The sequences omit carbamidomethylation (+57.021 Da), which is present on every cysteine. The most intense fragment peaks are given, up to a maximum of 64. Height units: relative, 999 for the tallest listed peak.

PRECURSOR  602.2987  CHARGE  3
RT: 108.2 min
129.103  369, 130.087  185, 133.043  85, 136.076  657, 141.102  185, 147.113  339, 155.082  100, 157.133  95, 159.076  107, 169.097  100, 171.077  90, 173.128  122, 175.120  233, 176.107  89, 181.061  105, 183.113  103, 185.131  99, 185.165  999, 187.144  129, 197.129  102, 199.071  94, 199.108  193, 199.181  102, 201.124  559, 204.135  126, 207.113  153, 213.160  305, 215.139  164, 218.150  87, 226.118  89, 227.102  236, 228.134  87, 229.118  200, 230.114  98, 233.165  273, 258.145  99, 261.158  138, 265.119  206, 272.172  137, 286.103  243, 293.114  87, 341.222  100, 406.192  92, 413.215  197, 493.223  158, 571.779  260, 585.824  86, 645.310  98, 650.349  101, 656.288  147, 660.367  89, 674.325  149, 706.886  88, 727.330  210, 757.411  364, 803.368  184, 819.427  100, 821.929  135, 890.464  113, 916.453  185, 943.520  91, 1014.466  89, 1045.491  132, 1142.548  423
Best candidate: LVESSFPEIENFHEK (confident, 99%)
Modified residues: none
Theoretical neutral mass: 1803.8679 Da
Error: +3.5 ppm
Share of listed intensity explained: 35%
Cleavages seen: 9 of 14
Precursor neutral mass: 1803.874 Da
Fragment annotation:
129.103 → y1-H2O
130.087 → y1-NH3
147.113 → y1
185.165 → a2
207.113 → y3++
213.160 → b2
258.145 → y2-H2O
413.215 → y3
571.779 → y9++
645.310 → y10++
674.325 → y5
803.368 → y6
916.453 → y7
1045.491 → y8
1142.548 → y9

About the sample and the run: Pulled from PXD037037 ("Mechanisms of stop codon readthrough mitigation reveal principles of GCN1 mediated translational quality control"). Species in the dataset: Caenorhabditis elegans and Homo sapiens. Digestion of the proteins employed trypsin. Spectra were recorded on Q Exactive HF using HCD fragmentation.